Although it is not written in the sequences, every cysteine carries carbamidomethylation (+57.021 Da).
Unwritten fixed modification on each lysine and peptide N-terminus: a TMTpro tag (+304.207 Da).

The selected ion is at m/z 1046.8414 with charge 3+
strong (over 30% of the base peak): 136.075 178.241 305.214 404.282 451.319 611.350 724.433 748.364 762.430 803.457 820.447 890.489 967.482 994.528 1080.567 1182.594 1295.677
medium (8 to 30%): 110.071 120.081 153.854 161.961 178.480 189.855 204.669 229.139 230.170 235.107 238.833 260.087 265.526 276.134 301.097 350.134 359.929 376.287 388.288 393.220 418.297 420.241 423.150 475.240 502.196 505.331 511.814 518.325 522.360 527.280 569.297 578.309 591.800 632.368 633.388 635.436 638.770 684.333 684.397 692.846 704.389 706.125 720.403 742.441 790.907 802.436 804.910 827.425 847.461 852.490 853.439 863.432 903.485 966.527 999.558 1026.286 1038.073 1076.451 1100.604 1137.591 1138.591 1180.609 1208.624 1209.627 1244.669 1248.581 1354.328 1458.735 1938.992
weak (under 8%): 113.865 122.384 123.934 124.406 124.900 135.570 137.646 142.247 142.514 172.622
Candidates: {"VTQEQYELYCEM(ox)GSTFQLCK": "confident"}
Formula: C124[13C]14H214N28[15N]4O44S3 | Monoisotopic mass: 3137.5005 Da | Share of listed intensity explained: 35% | Measured neutral mass: 3137.502 Da
Peak identities: 120.081 = imm(F), 136.075 = imm(Y), 305.214 = cleaved tag, 376.287 = a1, 404.282 = b1, 451.319 = y1, 505.331 = b2, 611.350 = y2, 633.388 = b3, 724.433 = y3, 762.430 = b4, 852.490 = y4, 890.489 = b5, 999.558 = y5, 1100.604 = y6, 1182.594 = b7, 1244.669 = y8, 1295.677 = b8, 1458.735 = b9

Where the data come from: The material is from Homo sapiens. Experimental condition: strain: GSC456; material: glioblastoma stem cells; health: glioblastoma; fraction: 04. The protease used was trypsin. The instrument was Orbitrap Fusion Lumos, and the fragmentation method was HCD.